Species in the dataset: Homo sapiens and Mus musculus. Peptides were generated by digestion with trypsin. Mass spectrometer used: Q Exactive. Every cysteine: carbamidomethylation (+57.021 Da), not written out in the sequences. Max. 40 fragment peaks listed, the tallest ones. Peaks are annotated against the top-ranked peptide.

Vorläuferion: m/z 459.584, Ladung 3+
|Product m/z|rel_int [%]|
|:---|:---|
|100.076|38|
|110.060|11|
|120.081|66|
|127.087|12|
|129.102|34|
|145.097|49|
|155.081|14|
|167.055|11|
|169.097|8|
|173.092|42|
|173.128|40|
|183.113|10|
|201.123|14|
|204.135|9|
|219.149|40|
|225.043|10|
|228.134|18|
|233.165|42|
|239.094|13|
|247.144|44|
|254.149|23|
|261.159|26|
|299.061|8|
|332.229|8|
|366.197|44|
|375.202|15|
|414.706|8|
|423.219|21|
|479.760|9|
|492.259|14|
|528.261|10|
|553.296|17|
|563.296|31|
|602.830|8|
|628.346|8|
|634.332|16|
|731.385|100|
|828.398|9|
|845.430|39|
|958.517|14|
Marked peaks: 120.081 is imm F, 129.102 is y(1)-H2O, 145.097 is a(2), 155.081 is b(2)-H2O, 169.097 is internal-PA, 173.092 is b(2), 173.128 is internal-TV-CO, 183.113 is internal-TV-H2O, 201.123 is internal-TV, 204.135 is y(2), 219.149 is internal-VF-CO, 228.134 is internal-LN, 233.165 is internal-FL-CO, 247.144 is internal-VF, 254.149 is b(3)-H2O, 261.159 is internal-FL, 332.229 is y(3), 366.197 is y(7)²⁺, 375.202 is internal-FLN, 414.706 is y(8)-NH3²⁺, 423.219 is y(8)²⁺, 479.760 is y(9)²⁺, 492.259 is y(4), 528.261 is internal-PAACK, 553.296 is y(10)²⁺, 563.296 is y(5), 602.830 is y(11)²⁺, 628.346 is b(6)-H2O, 634.332 is y(6), 731.385 is y(7), 828.398 is y(8)-NH3, 845.430 is y(8), 958.517 is y(9)
Candidate: ATVFLNPAACKGK - very high
Modified residues: only the fixed ones | Cleavages seen: 10 of 12 | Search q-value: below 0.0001